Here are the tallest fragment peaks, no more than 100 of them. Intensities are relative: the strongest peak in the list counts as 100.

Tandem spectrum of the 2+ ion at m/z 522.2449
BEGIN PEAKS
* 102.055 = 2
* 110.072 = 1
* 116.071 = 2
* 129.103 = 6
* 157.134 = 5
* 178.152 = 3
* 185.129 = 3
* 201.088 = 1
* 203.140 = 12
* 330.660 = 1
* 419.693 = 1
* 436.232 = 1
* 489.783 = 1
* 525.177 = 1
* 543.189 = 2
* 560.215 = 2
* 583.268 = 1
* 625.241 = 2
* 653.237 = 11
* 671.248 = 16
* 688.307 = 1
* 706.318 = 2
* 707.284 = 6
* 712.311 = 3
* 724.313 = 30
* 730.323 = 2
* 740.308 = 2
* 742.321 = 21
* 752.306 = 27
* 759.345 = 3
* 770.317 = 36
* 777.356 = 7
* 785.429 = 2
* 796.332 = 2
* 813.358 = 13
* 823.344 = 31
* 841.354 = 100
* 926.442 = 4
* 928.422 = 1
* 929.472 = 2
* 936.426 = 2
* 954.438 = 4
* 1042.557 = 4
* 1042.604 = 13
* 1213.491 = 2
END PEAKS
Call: EEM(+15.99)HQVAIA - 0.99
Modified residues: oxidation on M3 | Formula: C43H70N12O16S | Monoisotopic mass: 1042.4753 Da | Matched intensity: 75% | Cleavages seen: 5 of 8 | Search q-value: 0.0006 | Protein: Nuclear pore complex protein Nup85 (NUP85, Q9BW27) | Location: 114-122 | Taxon: Homo sapiens | Precursor neutral mass: 1042.475 Da
Matched peaks:
- y2, 203.140
- b4, 543.189
- b5, 671.248
- b6, 770.317
- b7, 841.354
- b8, 954.438
- y2-H2O, 185.129
- b4-H2O, 525.177
- b5-H2O, 653.237
- b6-CH4SO, 706.318
- b6-H2O, 752.306
- b7-CH4SO, 777.356
- b7-H2O, 823.344
- b8-H2O, 936.426
- a1, 102.055
- a6, 742.321
- a7, 813.358
- a8, 926.442
- internal HQVA, 436.232
- immonium H, 110.072

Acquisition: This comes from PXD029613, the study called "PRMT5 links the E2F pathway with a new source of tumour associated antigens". Taxon: Homo sapiens. Protease: none. Acquisition instrument: Orbitrap Fusion Lumos.